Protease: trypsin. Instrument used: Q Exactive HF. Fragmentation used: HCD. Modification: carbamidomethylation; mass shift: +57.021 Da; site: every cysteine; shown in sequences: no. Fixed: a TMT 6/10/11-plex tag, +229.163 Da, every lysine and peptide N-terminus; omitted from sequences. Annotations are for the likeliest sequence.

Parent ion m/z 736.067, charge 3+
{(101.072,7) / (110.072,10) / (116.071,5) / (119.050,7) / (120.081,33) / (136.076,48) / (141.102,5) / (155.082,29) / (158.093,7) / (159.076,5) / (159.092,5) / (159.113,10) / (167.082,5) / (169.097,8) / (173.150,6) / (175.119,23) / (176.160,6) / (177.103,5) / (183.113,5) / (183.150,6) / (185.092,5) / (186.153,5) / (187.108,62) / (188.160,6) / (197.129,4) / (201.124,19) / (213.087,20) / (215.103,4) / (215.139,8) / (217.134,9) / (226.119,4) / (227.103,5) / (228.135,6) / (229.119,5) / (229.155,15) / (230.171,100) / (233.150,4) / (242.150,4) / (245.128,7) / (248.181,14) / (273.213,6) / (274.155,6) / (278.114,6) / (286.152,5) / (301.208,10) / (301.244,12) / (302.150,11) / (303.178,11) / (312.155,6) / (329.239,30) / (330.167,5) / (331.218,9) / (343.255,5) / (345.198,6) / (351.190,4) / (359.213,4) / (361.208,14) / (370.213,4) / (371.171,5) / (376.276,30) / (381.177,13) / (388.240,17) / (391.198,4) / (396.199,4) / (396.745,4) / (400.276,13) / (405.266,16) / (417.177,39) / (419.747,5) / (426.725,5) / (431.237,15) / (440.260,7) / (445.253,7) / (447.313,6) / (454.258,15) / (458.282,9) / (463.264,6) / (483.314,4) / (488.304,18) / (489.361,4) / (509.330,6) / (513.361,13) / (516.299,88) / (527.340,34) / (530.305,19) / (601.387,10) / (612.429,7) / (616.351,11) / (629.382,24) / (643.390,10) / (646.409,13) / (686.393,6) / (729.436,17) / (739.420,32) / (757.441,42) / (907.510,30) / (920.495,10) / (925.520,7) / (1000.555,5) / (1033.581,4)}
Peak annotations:
m/z 175.119: y1
m/z 303.178: y2
m/z 431.237: y3
m/z 530.305: y4
m/z 643.390: y5
m/z 920.495: y7
m/z 1033.581: y8
m/z 331.218: b1
m/z 388.240: b2
m/z 516.299: b3
m/z 629.382: b4
m/z 757.441: b5
m/z 158.093: y1-NH3
m/z 286.152: y2-NH3
m/z 488.304: a3
m/z 601.387: a4
m/z 302.150: internal-PGF
m/z 391.198: internal-IYN
m/z 417.177: internal-PGFD
m/z 101.072: imm. Q
m/z 120.081: imm. F
m/z 136.076: imm. Y
m/z 230.171: whole tag
Assignment: TGQLQPGFDIYNLVQQR
Assignment confidence: near certain, 98%
Close rivals: -
Chemical formula: C96[13C]4H157N26[15N]O29; Share of listed intensity explained: 41%; Bonds covered: 12 of 16; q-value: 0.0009; Neutral mass: 2205.179 Da